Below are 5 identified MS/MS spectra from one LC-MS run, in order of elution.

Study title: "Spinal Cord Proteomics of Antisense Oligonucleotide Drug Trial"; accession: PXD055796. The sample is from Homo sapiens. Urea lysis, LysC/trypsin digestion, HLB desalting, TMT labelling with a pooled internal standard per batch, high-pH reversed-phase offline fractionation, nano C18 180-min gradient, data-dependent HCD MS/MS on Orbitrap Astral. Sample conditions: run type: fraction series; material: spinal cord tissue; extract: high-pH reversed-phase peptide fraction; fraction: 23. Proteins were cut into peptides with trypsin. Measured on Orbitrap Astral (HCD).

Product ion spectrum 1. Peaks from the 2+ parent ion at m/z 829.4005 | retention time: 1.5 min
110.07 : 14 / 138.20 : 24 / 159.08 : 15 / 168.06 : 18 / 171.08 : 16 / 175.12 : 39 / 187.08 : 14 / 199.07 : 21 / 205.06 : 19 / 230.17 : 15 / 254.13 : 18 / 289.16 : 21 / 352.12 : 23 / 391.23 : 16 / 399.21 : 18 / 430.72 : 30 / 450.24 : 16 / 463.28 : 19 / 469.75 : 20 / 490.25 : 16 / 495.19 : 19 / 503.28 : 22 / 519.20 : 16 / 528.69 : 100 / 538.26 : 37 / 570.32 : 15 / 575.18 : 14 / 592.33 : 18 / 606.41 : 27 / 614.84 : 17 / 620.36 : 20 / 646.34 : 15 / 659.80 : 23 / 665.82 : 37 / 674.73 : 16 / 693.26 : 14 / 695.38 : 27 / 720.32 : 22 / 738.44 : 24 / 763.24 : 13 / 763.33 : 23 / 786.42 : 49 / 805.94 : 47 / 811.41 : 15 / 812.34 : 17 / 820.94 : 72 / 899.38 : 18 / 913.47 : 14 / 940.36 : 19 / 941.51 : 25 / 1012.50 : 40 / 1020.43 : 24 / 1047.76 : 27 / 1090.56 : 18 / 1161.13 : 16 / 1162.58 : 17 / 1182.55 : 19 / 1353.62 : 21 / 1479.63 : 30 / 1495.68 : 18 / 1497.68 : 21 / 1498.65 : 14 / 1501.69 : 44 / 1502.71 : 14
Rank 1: (+304.21)-ESVGSSSTSNEGGR
Reliability: probable
Monoisotopic mass: 1656.7876 Da
Bonds covered: 4 of 13
Species: Homo sapiens
Ions assigned:
110.07 : 14 = ? / 138.20 : 24 = ? / 159.08 : 15 = ? / 168.06 : 18 = ? / 171.08 : 16 = ? / 175.12 : 39 = y1 / 187.08 : 14 = ? / 199.07 : 21 = ? / 205.06 : 19 = ? / 230.17 : 15 = ? / 254.13 : 18 = ? / 289.16 : 21 = y3 / 352.12 : 23 = ? / 391.23 : 16 = ? / 399.21 : 18 = ? / 430.72 : 30 = ? / 450.24 : 16 = ? / 463.28 : 19 = ? / 469.75 : 20 = ? / 490.25 : 16 = ? / 495.19 : 19 = ? / 503.28 : 22 = b2-H2O / 519.20 : 16 = ? / 528.69 : 100 = ? / 538.26 : 37 = ? / 570.32 : 15 = ? / 575.18 : 14 = ? / 592.33 : 18 = ? / 606.41 : 27 = ? / 614.84 : 17 = ? / 620.36 : 20 = b3 / 646.34 : 15 = ? / 659.80 : 23 = ? / 665.82 : 37 = ? / 674.73 : 16 = ? / 693.26 : 14 = ? / 695.38 : 27 = ? / 720.32 : 22 = y7 / 738.44 : 24 = ? / 763.24 : 13 = ? / 763.33 : 23 = ? / 786.42 : 49 = ? / 805.94 : 47 = ? / 811.41 : 15 = ? / 812.34 : 17 = ? / 820.94 : 72 = ? / 899.38 : 18 = ? / 913.47 : 14 = ? / 940.36 : 19 = ? / 941.51 : 25 = ? / 1012.50 : 40 = ? / 1020.43 : 24 = y11-H2O / 1047.76 : 27 = ? / 1090.56 : 18 = ? / 1161.13 : 16 = ? / 1162.58 : 17 = ? / 1182.55 : 19 = ? / 1353.62 : 21 = ? / 1479.63 : 30 = ? / 1495.68 : 18 = ? / 1497.68 : 21 = ? / 1498.65 : 14 = ? / 1501.69 : 44 = ? / 1502.71 : 14 = ?

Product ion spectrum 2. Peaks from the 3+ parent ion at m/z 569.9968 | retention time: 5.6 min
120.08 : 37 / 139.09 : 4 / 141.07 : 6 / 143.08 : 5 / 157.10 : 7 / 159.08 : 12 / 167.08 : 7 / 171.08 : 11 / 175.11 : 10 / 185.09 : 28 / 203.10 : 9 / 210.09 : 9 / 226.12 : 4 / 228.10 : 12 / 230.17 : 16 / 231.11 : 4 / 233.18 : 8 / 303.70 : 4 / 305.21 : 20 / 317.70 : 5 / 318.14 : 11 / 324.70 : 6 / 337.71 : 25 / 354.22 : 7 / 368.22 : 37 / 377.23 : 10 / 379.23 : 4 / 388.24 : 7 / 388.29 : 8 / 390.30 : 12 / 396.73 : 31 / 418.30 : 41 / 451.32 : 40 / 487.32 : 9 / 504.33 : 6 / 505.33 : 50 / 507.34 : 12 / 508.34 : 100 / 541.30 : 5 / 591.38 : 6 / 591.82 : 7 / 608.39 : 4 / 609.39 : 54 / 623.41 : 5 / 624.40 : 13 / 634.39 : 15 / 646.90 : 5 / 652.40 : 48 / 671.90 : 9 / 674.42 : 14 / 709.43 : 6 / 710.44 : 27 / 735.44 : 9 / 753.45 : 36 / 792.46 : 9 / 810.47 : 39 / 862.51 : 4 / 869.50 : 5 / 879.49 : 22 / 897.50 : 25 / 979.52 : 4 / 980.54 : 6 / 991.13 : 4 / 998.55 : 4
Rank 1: (+304.21)-ISFTGSTTTGK(+304.21)
Reliability: confident
Monoisotopic mass: 1706.9700 Da
Bonds covered: 10 of 10
Species: Homo sapiens
Ions assigned:
120.08 : 37 = Imm-F / 139.09 : 4 = ? / 141.07 : 6 = TG-H2O internal / 143.08 : 5 = ? / 157.10 : 7 = ? / 159.08 : 12 = TG internal / 167.08 : 7 = ? / 171.08 : 11 = ? / 175.11 : 10 = TT-CO internal / 185.09 : 28 = TT-H2O internal / 203.10 : 9 = TT internal / 210.09 : 9 = ? / 226.12 : 4 = ? / 228.10 : 12 = ? / 230.17 : 16 = ? / 231.11 : 4 = ? / 233.18 : 8 = ? / 303.70 : 4 = ? / 305.21 : 20 = whole tag / 317.70 : 5 = ? / 318.14 : 11 = ? / 324.70 : 6 = ? / 337.71 : 25 = ? / 354.22 : 7 = ? / 368.22 : 37 = ? / 377.23 : 10 = ? / 379.23 : 4 = ? / 388.24 : 7 = ? / 388.29 : 8 = ? / 390.30 : 12 = a1 / 396.73 : 31 = ? / 418.30 : 41 = b1 / 451.32 : 40 = y1 / 487.32 : 9 = b2-H2O / 504.33 : 6 = ? / 505.33 : 50 = b2 / 507.34 : 12 = ? / 508.34 : 100 = y2 / 541.30 : 5 = ? / 591.38 : 6 = y3-H2O / 591.82 : 7 = ? / 608.39 : 4 = ? / 609.39 : 54 = y3 / 623.41 : 5 = ? / 624.40 : 13 = a3 / 634.39 : 15 = b3-H2O / 646.90 : 5 = ? / 652.40 : 48 = b3 / 671.90 : 9 = ? / 674.42 : 14 = ? / 709.43 : 6 = ? / 710.44 : 27 = y4 / 735.44 : 9 = b4-H2O / 753.45 : 36 = b4 / 792.46 : 9 = b5-H2O / 810.47 : 39 = b5 / 862.51 : 4 = ? / 869.50 : 5 = a6 / 879.49 : 22 = b6-H2O / 897.50 : 25 = b6 / 979.52 : 4 = ? / 980.54 : 6 = b7-H2O / 991.13 : 4 = ? / 998.55 : 4 = b7

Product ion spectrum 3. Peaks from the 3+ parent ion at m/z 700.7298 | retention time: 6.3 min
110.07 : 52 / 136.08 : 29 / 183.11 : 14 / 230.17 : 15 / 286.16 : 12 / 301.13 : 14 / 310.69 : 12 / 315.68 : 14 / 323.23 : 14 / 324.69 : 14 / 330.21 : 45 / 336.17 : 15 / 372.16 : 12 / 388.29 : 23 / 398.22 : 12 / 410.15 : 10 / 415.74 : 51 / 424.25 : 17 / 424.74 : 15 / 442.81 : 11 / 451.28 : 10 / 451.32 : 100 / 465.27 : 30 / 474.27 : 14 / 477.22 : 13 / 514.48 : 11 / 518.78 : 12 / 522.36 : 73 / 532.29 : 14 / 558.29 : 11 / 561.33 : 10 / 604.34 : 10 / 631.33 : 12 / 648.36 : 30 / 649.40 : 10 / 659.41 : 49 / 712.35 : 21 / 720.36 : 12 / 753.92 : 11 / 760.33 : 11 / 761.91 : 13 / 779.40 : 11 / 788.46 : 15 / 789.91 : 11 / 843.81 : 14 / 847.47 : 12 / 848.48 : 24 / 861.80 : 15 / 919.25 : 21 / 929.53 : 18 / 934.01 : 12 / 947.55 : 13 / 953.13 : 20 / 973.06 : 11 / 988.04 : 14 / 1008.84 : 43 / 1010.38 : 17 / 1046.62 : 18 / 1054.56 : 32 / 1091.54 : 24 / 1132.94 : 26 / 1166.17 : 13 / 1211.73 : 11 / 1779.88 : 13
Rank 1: (+304.21)-GQGTLSVVTMYHAK(+304.21)
Reliability: confident
Monoisotopic mass: 2099.1694 Da
Bonds covered: 7 of 13
Species: Homo sapiens
Ions assigned:
110.07 : 52 = Imm-H / 136.08 : 29 = Imm-Y / 183.11 : 14 = ? / 230.17 : 15 = ? / 286.16 : 12 = ? / 301.13 : 14 = YH internal / 310.69 : 12 = ? / 315.68 : 14 = ? / 323.23 : 14 = ? / 324.69 : 14 = ? / 330.21 : 45 = y3 2+ / 336.17 : 15 = ? / 372.16 : 12 = YHA internal / 388.29 : 23 = ? / 398.22 : 12 = ? / 410.15 : 10 = ? / 415.74 : 51 = ? / 424.25 : 17 = ? / 424.74 : 15 = ? / 442.81 : 11 = ? / 451.28 : 10 = ? / 451.32 : 100 = y1 / 465.27 : 30 = ? / 474.27 : 14 = ? / 477.22 : 13 = ? / 514.48 : 11 = ? / 518.78 : 12 = y6-H2O 2+ / 522.36 : 73 = y2 / 532.29 : 14 = ? / 558.29 : 11 = ? / 561.33 : 10 = ? / 604.34 : 10 = ? / 631.33 : 12 = b4-NH3 / 648.36 : 30 = b4 / 649.40 : 10 = ? / 659.41 : 49 = y3 / 712.35 : 21 = ? / 720.36 : 12 = ? / 753.92 : 11 = ? / 760.33 : 11 = ? / 761.91 : 13 = ? / 779.40 : 11 = ? / 788.46 : 15 = ? / 789.91 : 11 = b12 2+ / 843.81 : 14 = ? / 847.47 : 12 = ? / 848.48 : 24 = b6 / 861.80 : 15 = ? / 919.25 : 21 = ? / 929.53 : 18 = b7-H2O / 934.01 : 12 = ? / 947.55 : 13 = b7 / 953.13 : 20 = ? / 973.06 : 11 = ? / 988.04 : 14 = ? / 1008.84 : 43 = ? / 1010.38 : 17 = ? / 1046.62 : 18 = b8 / 1054.56 : 32 = y6 / 1091.54 : 24 = ? / 1132.94 : 26 = ? / 1166.17 : 13 = ? / 1211.73 : 11 = ? / 1779.88 : 13 = ?

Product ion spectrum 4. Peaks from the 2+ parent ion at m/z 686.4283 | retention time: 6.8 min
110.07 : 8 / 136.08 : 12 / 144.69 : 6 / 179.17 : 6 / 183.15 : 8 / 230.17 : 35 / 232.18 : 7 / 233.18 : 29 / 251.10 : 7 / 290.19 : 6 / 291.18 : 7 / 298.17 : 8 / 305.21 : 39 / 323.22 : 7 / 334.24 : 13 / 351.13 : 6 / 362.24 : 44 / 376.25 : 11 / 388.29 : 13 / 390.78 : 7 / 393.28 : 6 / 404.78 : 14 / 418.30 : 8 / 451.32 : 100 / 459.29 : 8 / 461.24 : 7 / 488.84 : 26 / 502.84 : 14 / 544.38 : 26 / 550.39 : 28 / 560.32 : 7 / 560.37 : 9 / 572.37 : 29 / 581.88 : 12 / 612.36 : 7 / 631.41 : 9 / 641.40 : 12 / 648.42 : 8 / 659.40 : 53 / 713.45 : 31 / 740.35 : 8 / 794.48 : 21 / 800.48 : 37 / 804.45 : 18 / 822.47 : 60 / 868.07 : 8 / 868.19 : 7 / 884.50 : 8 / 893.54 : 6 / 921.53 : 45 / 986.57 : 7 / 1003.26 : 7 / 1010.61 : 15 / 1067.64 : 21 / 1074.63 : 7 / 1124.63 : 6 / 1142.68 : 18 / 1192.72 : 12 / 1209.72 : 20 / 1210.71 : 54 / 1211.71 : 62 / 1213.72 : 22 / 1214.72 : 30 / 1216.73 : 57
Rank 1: (+304.21)-GPLSYVK(+304.21)
Reliability: confident
Monoisotopic mass: 1370.8419 Da
Bonds covered: 6 of 6
Species: Homo sapiens
Ions assigned:
110.07 : 8 = ? / 136.08 : 12 = Imm-Y / 144.69 : 6 = ? / 179.17 : 6 = ? / 183.15 : 8 = ? / 230.17 : 35 = ? / 232.18 : 7 = ? / 233.18 : 29 = ? / 251.10 : 7 = SY internal / 290.19 : 6 = ? / 291.18 : 7 = ? / 298.17 : 8 = PLS internal / 305.21 : 39 = whole tag / 323.22 : 7 = ? / 334.24 : 13 = a1 / 351.13 : 6 = ? / 362.24 : 44 = b1 / 376.25 : 11 = ? / 388.29 : 13 = ? / 390.78 : 7 = ? / 393.28 : 6 = ? / 404.78 : 14 = ? / 418.30 : 8 = ? / 451.32 : 100 = y1 / 459.29 : 8 = b2 / 461.24 : 7 = PLSY internal / 488.84 : 26 = ? / 502.84 : 14 = ? / 544.38 : 26 = a3 / 550.39 : 28 = y2 / 560.32 : 7 = ? / 560.37 : 9 = ? / 572.37 : 29 = b3 / 581.88 : 12 = ? / 612.36 : 7 = ? / 631.41 : 9 = a4 / 641.40 : 12 = b4-H2O / 648.42 : 8 = ? / 659.40 : 53 = b4 / 713.45 : 31 = y3 / 740.35 : 8 = ? / 794.48 : 21 = a5 / 800.48 : 37 = y4 / 804.45 : 18 = b5-H2O / 822.47 : 60 = b5 / 868.07 : 8 = ? / 868.19 : 7 = ? / 884.50 : 8 = ? / 893.54 : 6 = a6 / 921.53 : 45 = b6 / 986.57 : 7 = ? / 1003.26 : 7 = ? / 1010.61 : 15 = y6 / 1067.64 : 21 = ? / 1074.63 : 7 = ? / 1124.63 : 6 = ? / 1142.68 : 18 = ? / 1192.72 : 12 = ? / 1209.72 : 20 = ? / 1210.71 : 54 = ? / 1211.71 : 62 = ? / 1213.72 : 22 = ? / 1214.72 : 30 = ? / 1216.73 : 57 = ?

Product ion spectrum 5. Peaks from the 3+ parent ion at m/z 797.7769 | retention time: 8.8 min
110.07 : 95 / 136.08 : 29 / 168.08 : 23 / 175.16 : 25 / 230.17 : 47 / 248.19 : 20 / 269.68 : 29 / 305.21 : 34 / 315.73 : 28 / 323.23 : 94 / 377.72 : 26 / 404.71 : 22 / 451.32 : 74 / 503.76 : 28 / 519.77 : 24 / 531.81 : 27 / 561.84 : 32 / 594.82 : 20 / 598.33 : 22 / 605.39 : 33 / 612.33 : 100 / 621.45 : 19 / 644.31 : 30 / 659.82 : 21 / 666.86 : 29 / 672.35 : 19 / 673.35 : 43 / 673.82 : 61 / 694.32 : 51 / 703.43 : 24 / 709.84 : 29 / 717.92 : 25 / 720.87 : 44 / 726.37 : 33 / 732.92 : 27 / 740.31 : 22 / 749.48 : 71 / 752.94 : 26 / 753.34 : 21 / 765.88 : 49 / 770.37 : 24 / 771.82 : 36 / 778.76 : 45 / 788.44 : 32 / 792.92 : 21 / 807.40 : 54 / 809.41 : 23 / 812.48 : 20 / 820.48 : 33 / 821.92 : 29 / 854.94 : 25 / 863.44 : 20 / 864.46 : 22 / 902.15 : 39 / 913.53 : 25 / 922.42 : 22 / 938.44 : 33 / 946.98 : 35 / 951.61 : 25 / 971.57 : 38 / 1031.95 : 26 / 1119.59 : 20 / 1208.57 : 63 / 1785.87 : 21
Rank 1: (+304.21)-NC(+57.02)DLMVGNHALIQGLK(+304.21)
Reliability: probable
Monoisotopic mass: 2390.3060 Da
Bonds covered: 6 of 15
Species: Homo sapiens
Ions assigned:
110.07 : 95 = Imm-H / 136.08 : 29 = ? / 168.08 : 23 = ? / 175.16 : 25 = ? / 230.17 : 47 = ? / 248.19 : 20 = ? / 269.68 : 29 = ? / 305.21 : 34 = whole tag / 315.73 : 28 = ? / 323.23 : 94 = ? / 377.72 : 26 = ? / 404.71 : 22 = ? / 451.32 : 74 = y1 / 503.76 : 28 = ? / 519.77 : 24 = ? / 531.81 : 27 = ? / 561.84 : 32 = ? / 594.82 : 20 = ? / 598.33 : 22 = ? / 605.39 : 33 = ? / 612.33 : 100 = ? / 621.45 : 19 = ? / 644.31 : 30 = ? / 659.82 : 21 = ? / 666.86 : 29 = ? / 672.35 : 19 = ? / 673.35 : 43 = ? / 673.82 : 61 = ? / 694.32 : 51 = b3 / 703.43 : 24 = ? / 709.84 : 29 = ? / 717.92 : 25 = ? / 720.87 : 44 = ? / 726.37 : 33 = ? / 732.92 : 27 = ? / 740.31 : 22 = ? / 749.48 : 71 = y4 / 752.94 : 26 = ? / 753.34 : 21 = ? / 765.88 : 49 = ? / 770.37 : 24 = ? / 771.82 : 36 = ? / 778.76 : 45 = ? / 788.44 : 32 = ? / 792.92 : 21 = ? / 807.40 : 54 = b4 / 809.41 : 23 = ? / 812.48 : 20 = ? / 820.48 : 33 = ? / 821.92 : 29 = b12 2+ / 854.94 : 25 = ? / 863.44 : 20 = ? / 864.46 : 22 = ? / 902.15 : 39 = ? / 913.53 : 25 = ? / 922.42 : 22 = ? / 938.44 : 33 = b5 / 946.98 : 35 = ? / 951.61 : 25 = ? / 971.57 : 38 = ? / 1031.95 : 26 = ? / 1119.59 : 20 = ? / 1208.57 : 63 = b8 / 1785.87 : 21 = ?